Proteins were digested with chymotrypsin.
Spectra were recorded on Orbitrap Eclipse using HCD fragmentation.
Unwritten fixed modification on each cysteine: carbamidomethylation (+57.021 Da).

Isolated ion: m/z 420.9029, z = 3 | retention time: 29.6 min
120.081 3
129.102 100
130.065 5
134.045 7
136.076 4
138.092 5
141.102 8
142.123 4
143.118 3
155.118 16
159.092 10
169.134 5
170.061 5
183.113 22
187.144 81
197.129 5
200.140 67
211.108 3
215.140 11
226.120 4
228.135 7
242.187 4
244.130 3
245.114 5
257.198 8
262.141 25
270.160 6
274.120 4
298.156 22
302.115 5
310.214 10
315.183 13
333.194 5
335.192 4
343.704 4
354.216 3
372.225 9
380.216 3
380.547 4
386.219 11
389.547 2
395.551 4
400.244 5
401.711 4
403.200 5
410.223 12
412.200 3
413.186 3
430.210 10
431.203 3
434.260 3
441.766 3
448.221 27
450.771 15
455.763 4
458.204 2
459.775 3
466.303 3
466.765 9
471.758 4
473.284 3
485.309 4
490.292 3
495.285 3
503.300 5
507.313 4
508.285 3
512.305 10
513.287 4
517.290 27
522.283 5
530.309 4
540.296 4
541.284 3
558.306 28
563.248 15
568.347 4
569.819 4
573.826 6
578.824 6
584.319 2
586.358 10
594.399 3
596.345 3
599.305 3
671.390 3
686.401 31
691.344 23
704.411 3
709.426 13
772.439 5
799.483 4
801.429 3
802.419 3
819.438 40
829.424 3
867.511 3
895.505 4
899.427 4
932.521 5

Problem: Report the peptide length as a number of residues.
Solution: 10 residues in total.

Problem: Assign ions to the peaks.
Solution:
y1: 134.045
W immonium: 159.092
a2: 200.140
b2-NH3: 211.108
b2: 228.135
y2-H2O: 244.130
y2-NH3: 245.114
y2: 262.141
int. KKD: 372.225
y6-NH3 2+: 401.711
y6 2+: 410.223
y3-H2O: 430.210
y3: 448.221
y7 2+: 466.765
int. IKKD: 485.309
y8-H2O 2+: 508.285
y8 2+: 517.290
int. KKDW: 558.306
y4: 563.248
y9 2+: 573.826
y5: 691.344
y6-H2O: 801.429
y6-NH3: 802.419
y6: 819.438
y7: 932.521

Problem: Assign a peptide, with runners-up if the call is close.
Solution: NLTIKKDWKD, 0.99

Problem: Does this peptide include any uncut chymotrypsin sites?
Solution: 2 missed, following L2 and W8.

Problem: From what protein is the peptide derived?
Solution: Rho GDP-dissociation inhibitor 1 (ARHGDIA, P52565), residues 195 to 204.

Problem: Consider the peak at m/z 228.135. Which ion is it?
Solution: m/z 228.135 = b2; the first 2 residues (NL), charge 1+.